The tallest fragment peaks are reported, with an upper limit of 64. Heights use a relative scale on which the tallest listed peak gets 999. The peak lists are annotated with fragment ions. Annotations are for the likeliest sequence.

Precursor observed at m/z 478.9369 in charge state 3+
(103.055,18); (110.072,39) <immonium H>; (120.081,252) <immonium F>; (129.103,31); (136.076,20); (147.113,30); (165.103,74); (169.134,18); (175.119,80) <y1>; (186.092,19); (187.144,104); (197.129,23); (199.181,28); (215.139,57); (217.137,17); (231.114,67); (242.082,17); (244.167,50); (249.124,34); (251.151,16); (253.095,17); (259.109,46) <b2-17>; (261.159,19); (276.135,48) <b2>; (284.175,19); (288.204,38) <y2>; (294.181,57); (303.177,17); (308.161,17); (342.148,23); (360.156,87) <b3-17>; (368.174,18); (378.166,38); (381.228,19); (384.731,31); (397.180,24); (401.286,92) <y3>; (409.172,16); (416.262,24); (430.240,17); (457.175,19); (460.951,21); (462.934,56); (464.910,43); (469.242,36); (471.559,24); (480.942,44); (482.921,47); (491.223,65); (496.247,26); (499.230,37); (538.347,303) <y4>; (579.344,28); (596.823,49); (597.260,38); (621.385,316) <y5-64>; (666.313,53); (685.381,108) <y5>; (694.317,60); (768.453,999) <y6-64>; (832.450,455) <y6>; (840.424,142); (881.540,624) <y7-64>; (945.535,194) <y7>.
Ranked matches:
* FQTLIFM[+15.9949]HLIR (near certain, 99%)
Modifications: oxidation on M7 | Chemical formula: C68H107N17O15S | Protein: Exportin, putative (BN1205_002330, B9QCZ2) | Precursor neutral mass: 1433.789 Da

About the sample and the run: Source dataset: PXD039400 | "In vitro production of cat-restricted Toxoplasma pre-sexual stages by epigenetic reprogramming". Organisms in this study: Homo sapiens and Toxoplasma gondii RH. For digestion, trypsin was used. Note that the instrument was Q Exactive HF.